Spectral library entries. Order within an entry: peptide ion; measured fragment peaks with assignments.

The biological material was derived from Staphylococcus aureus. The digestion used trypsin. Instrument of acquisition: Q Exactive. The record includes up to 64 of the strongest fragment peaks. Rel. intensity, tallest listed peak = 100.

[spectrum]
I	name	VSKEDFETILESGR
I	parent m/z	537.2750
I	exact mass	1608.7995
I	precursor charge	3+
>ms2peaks
120.0808 (4%) (immonium F)
129.1021 (4%)
158.0921 (3%) (y1-NH3)
175.1187 (4%) (y1)
187.1078 (2%) (b2)
187.1440 (7%) (int(TI-CO))
199.1803 (3%)
215.1141 (2%) (y2-NH3)
215.1389 (6%) (int(TI))
232.1403 (3%) (y2)
243.1339 (3%) (int(LE))
277.1172 (2%) (int(FE))
281.1527 (6%) (y5^2+)
284.1360 (2%)
299.0617 (3%)
302.1455 (5%) (y3-NH3)
319.1721 (26%) (y3)
339.6763 (2%)
392.1448 (2%) (int(EDF))
404.1968 (2%)
426.2360 (1%) (b4-H2O)
430.2034 (6%) (y4-H2O)
444.2450 (2%) (b4)
445.7166 (1%)
448.2150 (53%) (y4)
468.7193 (3%) (b8^2+)
521.1880 (2%) (int(EDFE))
525.2770 (2%)
543.2874 (2%) (y5-H2O)
559.2718 (6%) (b5)
559.3561 (3%)
561.2986 (100%) (y5)
579.2786 (2%)
604.2230 (2%)
607.2717 (2%)
649.2811 (3%)
658.4232 (2%)
660.3246 (1%)
674.3822 (20%) (y6)
688.3267 (1%) (b6-H2O)
706.3408 (6%) (b6)
718.3032 (2%)
732.3213 (3%)
736.3148 (5%)
750.3289 (4%)
775.4299 (15%) (y7)
789.3737 (2%)
817.3759 (2%) (b7-H2O)
819.3508 (5%)
835.3821 (8%) (b7)
860.4526 (2%)
874.4989 (2%)
900.4078 (4%)
904.4642 (2%) (y8)
908.4369 (2%) (a8)
918.4198 (19%) (b8-H2O)
936.4308 (13%) (b8)
961.5264 (2%)
1003.5102 (7%)
1031.5052 (4%) (b9-H2O)
1049.5153 (6%) (b9)
1148.5538 (2%) (y10-H2O)
1295.6223 (2%)
1510.7360 (2%) (y13)
Probability correct: 0.99

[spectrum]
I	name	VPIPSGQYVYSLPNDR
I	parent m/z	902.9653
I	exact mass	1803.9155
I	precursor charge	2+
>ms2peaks
136.0753 (1%) (immonium Y)
169.1333 (8%) (a2)
175.1188 (6%) (y1)
183.1490 (4%) (int(PI-CO))
185.0916 (2%) (int(PS))
197.1282 (21%) (b2)
211.1436 (3%) (int(PI))
245.0950 (2%)
259.1394 (2%)
263.1386 (4%) (int(YV))
273.1186 (1%) (y2-NH3)
292.2017 (1%) (b3-H2O)
310.2120 (6%) (b3)
342.1770 (1%)
370.1714 (7%) (int(PSGQ))
407.2654 (1%) (b4)
436.1831 (1%) (int(SGQY))
484.2151 (3%) (y4-NH3)
501.2408 (18%) (y4)
505.2397 (2%)
533.2335 (5%) (int(PSGQY))
604.3093 (3%)
614.3269 (4%) (y5)
615.2767 (1%)
632.3027 (6%) (int(PSGQYV))
701.3564 (12%) (y6)
767.3694 (1%)
795.3694 (3%)
842.4371 (2%) (b8)
864.4196 (23%) (y7)
941.5069 (2%) (b9)
963.4880 (12%) (y8)
977.4690 (1%)
995.4796 (2%)
1126.5515 (14%) (y9)
1203.5958 (1%)
1254.6106 (2%) (y10)
1311.6298 (7%) (y11)
1321.6111 (1%)
1398.6591 (8%) (y12)
1408.6454 (1%)
1477.7059 (3%) (y13-H2O)
1495.7150 (100%) (y13)
1608.7990 (13%) (y14)
1705.8468 (3%) (y15)
1786.9128 (1%)
Probability correct: 0.99

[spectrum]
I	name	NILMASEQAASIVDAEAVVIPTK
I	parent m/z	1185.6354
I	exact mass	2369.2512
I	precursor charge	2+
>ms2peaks
130.3296 (5%)
142.5315 (6%)
154.6582 (5%)
155.0327 (7%)
172.4432 (6%)
200.1389 (26%) (a2)
206.0433 (6%)
215.6023 (7%)
228.1338 (49%) (b2)
266.1967 (8%)
276.5584 (8%)
293.7988 (7%)
303.9184 (8%)
307.2392 (8%)
341.2173 (72%) (b3)
345.2119 (100%) (y3)
412.2542 (15%)
458.2955 (55%) (y4)
472.2574 (12%) (b4)
488.0337 (9%)
492.2299 (10%)
499.2868 (10%)
543.2953 (18%) (b5)
557.3638 (20%) (y5)
567.4665 (9%)
579.6349 (10%)
585.2862 (19%)
656.4327 (12%) (y6)
727.4630 (10%) (y7)
856.5178 (10%) (y8)
943.0067 (11%)
958.4643 (14%) (b9)
1029.5046 (23%) (b10)
1042.5746 (18%) (y10)
1071.7152 (11%)
1141.6473 (53%) (y11)
1254.7263 (12%) (y12)
1341.7554 (34%) (y13)
1412.8027 (36%) (y14)
1483.8428 (18%) (y15)
1516.9240 (12%)
1611.8900 (14%) (y16)
1612.8978 (28%)
1828.9771 (25%)
1899.9938 (17%)
2371.1509 (15%)
Probability correct: 0.99